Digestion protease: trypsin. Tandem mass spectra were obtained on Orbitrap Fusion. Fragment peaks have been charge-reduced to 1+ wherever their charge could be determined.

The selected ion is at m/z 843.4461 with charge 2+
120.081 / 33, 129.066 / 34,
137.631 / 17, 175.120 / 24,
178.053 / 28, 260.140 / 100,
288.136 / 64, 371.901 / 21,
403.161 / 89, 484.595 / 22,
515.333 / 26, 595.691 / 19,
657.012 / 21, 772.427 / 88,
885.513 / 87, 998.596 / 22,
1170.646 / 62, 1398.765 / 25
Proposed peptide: TWDLGDIIGAEGVLAR [99%]
Backbone bonds with an ion: 8 of 15; Observed mass: 1684.878 Da
Assignments:
| m/z | ion |
|---|---|
| 260.14 | a2 |
| 403.16 | b3 |
| 772.43 | y8 |
| 885.51 | y9 |
| 288.14 | b2 |
| 1170.65 | y12 |
| 129.07 | internal GA |
| 515.33 | y5 |
| 1398.77 | y14 |
| 175.12 | y1 |
| 998.60 | y10 |